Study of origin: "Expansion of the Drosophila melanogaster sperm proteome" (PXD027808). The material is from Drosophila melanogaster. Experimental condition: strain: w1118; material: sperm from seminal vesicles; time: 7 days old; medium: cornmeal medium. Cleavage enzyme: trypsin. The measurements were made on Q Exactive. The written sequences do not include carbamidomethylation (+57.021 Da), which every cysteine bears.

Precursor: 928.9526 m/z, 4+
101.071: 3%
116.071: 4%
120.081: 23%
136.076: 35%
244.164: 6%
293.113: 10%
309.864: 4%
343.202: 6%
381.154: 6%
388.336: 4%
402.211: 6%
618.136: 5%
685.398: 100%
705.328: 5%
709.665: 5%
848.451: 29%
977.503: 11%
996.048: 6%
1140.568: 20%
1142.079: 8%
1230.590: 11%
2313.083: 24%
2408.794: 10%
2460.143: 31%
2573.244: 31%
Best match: NEHPDYTNLFTVGENGARPTVFIYEYPSLNVR
Estimated probability: 0.60
Could also be: none
Precursor neutral mass: 3711.781 Da
Explained peaks:
| m/z | ion |
|---|---|
| 685.398 | y6 |
| 343.202 | y6++ |
| 848.451 | y7 |
| 977.503 | y8 |
| 1140.568 | y9 |
| 381.154 | b3 |
| 2313.083 | b21 |
| 2460.143 | b22 |
| 1230.590 | b22++ |
| 2573.244 | b23 |
| 293.113 | int(YE) |
| 120.081 | imm F |
| 136.076 | imm Y |